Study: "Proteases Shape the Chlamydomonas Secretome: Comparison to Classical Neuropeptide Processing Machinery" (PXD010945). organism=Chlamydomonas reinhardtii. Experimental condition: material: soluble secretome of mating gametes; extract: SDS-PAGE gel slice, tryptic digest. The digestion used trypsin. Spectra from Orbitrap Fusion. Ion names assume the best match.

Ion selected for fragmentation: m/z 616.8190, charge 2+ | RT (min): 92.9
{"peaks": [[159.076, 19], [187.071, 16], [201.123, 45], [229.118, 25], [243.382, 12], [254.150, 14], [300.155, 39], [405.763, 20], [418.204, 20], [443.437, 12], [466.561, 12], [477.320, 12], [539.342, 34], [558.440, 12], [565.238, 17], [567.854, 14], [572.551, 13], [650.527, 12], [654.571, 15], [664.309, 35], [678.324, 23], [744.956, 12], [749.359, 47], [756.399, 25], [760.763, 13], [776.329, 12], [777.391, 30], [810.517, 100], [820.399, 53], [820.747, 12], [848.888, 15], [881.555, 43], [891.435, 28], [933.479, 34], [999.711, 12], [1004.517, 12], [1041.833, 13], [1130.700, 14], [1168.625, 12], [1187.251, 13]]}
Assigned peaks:
159.076,a2
187.071,b2
300.155,b3
418.204,y4
565.238,y5
678.324,y6
749.359,y7
756.399,y8-CH4SO
820.399,y8
933.479,y9
Leading candidate: DALLAALM(ox)GEGR (99%)
Modifications: oxidation on M8
Elemental formula: C51H89N15O18S
Calculated monoisotopic mass: 1231.6231 Da
Intensity explained: 32%
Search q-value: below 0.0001
Source protein: TATA-binding protein interacting (TIP20) domain-containing protein (CHLRE_03g177053v5, A0A2K3DXH4)
Residues whose order the peaks leave open: D1-A2, G9-R12